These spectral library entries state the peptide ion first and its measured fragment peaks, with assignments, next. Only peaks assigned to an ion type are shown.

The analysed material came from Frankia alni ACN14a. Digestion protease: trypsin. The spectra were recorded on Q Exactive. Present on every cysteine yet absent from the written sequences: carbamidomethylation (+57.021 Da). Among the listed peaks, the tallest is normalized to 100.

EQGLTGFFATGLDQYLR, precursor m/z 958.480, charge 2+
136.076 4 imm Y
143.118 7 internal-GL-CO
171.113 4 internal-GL
175.119 21 y1
201.124 4 internal-LD-CO
215.140 5 internal-LT
229.118 4 internal-LD
240.098 33 b2-H2O
241.080 5 b2-NH3
254.150 9 internal-GLT-H2O
258.109 16 b2
272.160 11 internal-GLT
288.203 7 y2
297.120 70 b3-H2O
306.145 5 internal-TGF
315.130 26 b3
400.220 8 a4
410.204 11 b4-H2O
428.215 4 b4
451.268 9 y3
511.252 25 b5-H2O
562.299 5 y4-NH3
568.273 13 b6-H2O
579.326 50 y4
586.288 4 b6
694.353 21 y5
715.343 9 b7-H2O
807.435 8 y6
864.459 52 y7
965.507 62 y8
1018.526 6 y9-H2O
1036.544 80 y9
1165.594 4 y10-H2O
1183.612 100 y10
1330.682 32 y11
1387.704 91 y12
1470.751 5 y13-H2O
1488.752 88 y13
1601.847 6 y14
1658.859 23 y15
ID confidence: confident

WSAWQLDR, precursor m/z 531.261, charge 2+
84.045 3 imm Q-NH3
86.097 30 imm L/I
101.071 6 imm Q
112.087 4 imm R-NH3
159.092 100 imm W
175.119 40 y1
230.127 3 internal-AW-CO
246.124 7 a2
256.108 9 b2-H2O
258.123 4 internal-AW
274.119 8 b2
290.146 8 y2
315.143 3 internal-WQ
327.144 12 b3-H2O
345.156 4 b3
359.186 3 y5++
403.231 17 y3
513.278 4 y4-H2O
514.267 9 y4-NH3
700.337 3 y5-NH3
717.369 27 y5
788.406 41 y6
857.424 4 y7-H2O
858.418 4 y7-NH3
875.438 37 y7
ID confidence: confident

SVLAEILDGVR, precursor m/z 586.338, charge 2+
86.097 65 imm L/I
102.056 3 imm E
157.097 3 internal-GV
157.134 17 internal-LA-CO
158.092 4 y1-NH3
159.113 100 a2
169.098 3 b2-H2O
175.119 23 y1
185.129 25 internal-LA
185.165 13 internal-VL-CO
187.108 81 b2
201.088 6 internal-AE
213.160 8 internal-VL
243.135 3 internal-EI
282.181 3 b3-H2O
300.192 28 b3
314.171 17 internal-LAE
331.209 59 y3
353.219 3 b4-H2O
371.230 5 b4
427.255 7 internal-LAEI
429.211 3 y4-NH3
446.235 18 y4
472.277 2 a5
482.261 4 b5-H2O
500.271 4 b5
542.298 4 y5-NH3
559.321 33 y5
672.408 35 y6
783.432 6 y7-H2O
801.447 51 y7
872.484 67 y8
985.568 44 y9
ID confidence: confident